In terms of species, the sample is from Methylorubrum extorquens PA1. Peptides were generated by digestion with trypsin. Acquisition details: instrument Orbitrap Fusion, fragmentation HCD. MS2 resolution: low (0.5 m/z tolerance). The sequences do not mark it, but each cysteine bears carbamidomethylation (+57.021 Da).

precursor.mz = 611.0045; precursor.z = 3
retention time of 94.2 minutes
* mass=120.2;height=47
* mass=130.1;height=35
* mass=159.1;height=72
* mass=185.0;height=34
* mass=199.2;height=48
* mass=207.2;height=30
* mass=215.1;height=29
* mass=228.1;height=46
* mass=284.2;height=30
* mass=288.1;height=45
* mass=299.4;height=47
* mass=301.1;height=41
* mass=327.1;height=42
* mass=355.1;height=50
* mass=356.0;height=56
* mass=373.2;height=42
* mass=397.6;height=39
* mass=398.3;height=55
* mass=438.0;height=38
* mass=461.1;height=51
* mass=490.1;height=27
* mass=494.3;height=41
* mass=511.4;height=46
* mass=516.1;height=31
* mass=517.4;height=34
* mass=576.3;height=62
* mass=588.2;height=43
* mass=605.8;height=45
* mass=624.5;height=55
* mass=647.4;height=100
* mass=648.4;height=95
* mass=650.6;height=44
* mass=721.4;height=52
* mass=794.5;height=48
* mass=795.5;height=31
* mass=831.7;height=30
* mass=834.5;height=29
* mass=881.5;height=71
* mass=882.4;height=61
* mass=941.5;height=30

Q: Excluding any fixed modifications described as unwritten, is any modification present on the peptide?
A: No, none.

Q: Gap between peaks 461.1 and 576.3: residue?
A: The observed gap, 115.2, agrees with the residue mass of aspartate (D), 115.0.

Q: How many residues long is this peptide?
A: Peptide length = 18 residues.

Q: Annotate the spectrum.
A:
- 461.1: y4
- 576.3: y5 +D
- 647.4: y6 +A
- 881.5: y8 +SF
- 228.1: b2 +LN
- 327.1: b3 +V
- 398.3: b4 +A
- 511.4: b5 +L
- 624.5: b6 +I
- 299.4: a3
- 794.5: y7 or b8
- 120.2: imm. F

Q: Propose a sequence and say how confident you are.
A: LNVALIIGGVSFADQDAK
Certainty: secure

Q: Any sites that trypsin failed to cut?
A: No missed cleavages.

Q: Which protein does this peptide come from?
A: DEAD-box ATP-dependent RNA helicase RhpA (KEC54_22425, A0AAX3WCS8), residues 101 to 118 (other genes whose proteins hold it: 1).

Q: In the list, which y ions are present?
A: y4, y5, y6 and y8.